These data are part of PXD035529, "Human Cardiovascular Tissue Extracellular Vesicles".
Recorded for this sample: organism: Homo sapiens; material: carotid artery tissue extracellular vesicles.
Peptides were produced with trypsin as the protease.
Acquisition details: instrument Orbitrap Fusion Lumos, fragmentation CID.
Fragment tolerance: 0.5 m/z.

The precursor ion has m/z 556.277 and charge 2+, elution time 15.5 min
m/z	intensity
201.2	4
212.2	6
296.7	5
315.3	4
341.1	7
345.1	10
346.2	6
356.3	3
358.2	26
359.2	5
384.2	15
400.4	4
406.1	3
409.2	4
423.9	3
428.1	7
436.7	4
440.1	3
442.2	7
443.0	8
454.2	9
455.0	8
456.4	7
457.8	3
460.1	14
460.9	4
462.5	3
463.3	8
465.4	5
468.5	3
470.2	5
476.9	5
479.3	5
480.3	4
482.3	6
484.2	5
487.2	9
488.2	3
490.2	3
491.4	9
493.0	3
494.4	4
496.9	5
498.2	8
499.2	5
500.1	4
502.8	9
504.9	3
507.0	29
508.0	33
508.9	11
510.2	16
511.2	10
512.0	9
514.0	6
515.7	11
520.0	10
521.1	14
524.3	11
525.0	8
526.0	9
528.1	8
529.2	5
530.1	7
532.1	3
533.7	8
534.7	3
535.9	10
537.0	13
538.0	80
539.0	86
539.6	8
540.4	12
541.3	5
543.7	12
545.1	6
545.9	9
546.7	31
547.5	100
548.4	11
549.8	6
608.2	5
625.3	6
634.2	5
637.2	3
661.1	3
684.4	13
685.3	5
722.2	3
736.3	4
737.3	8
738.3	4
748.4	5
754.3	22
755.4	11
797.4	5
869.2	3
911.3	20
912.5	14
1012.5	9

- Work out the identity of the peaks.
  y3+	358.2
y4+	521.1
y5+	684.4
y6+	797.4
y7++	463.3
y8+	1012.5
y8++	507.0
b6+	754.3
y3-NH3+	341.1
b6-H2O+	736.3
b6-NH3+	737.3
precursor-H2O++	547.5
y3+ isotope	359.2
y5+ isotope	685.3
b6-NH3+ isotope	738.3
b6+ isotope	755.4

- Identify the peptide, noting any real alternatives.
  VSQLYM[+31.9898]NPK
Match confidence: 90%

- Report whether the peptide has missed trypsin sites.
  Missed sites: 0.

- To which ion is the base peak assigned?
  The peak at m/z 547.5 is assigned to precursor-H2O++, which represents the whole peptide after loss of water.